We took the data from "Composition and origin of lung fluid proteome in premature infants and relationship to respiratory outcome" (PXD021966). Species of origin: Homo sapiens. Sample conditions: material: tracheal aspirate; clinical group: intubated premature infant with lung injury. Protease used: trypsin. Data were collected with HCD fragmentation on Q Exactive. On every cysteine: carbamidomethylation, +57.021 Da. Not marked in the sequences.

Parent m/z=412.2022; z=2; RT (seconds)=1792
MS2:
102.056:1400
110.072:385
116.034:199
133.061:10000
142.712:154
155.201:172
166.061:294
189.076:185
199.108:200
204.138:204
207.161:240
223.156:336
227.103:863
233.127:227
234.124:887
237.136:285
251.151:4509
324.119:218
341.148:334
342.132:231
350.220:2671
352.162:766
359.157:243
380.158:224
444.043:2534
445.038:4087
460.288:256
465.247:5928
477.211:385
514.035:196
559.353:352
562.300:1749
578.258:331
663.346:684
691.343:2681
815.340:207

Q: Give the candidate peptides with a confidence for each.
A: LHVDPEN
Chance of being right: 95%
Also possible: -

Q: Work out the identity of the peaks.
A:
133.061 → y1
465.247 → b4
251.151 → b2
691.343 → b6
350.220 → b3
562.300 → b5
102.056 → imm. E
227.103 → internal PE
352.162 → internal HVD
663.346 → a6
110.072 → imm. H
223.156 → a2
341.148 → y3-H2O
237.136 → internal HV
359.157 → y3
342.132 → y3-NH3
233.127 → b4²⁺
199.108 → internal PE-CO
116.034 → y1-NH3

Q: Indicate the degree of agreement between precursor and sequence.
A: Theory gives m/z 412.2009; the error is then +3.2 ppm.

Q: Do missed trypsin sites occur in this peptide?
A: No site was missed.

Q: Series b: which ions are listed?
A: b2, b3, b4, b5 and b6.